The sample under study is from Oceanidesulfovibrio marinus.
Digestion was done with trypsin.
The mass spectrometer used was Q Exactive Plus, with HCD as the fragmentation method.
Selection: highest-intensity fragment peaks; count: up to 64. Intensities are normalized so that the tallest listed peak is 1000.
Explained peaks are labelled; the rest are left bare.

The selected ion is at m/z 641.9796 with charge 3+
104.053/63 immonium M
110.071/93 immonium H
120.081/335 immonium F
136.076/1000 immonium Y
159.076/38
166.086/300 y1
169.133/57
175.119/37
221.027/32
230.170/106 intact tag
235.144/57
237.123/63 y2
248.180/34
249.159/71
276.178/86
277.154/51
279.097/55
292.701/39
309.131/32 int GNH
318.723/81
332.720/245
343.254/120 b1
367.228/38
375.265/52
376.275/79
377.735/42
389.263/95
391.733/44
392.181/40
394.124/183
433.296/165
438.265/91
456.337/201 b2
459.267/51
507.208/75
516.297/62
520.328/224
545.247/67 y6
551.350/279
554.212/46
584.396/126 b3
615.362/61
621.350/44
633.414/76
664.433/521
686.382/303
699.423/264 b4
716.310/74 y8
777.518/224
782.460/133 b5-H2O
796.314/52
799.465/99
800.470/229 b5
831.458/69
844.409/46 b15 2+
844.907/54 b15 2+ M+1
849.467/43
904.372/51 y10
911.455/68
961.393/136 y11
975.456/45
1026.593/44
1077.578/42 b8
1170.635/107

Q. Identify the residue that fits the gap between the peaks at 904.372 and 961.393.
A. The gap comes to 57.021. The residue that fits is glycine (G), residue mass 57.021.

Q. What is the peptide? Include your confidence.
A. (tmt)-IIQDTYGGMGNHGGGAF
Probability correct: 99%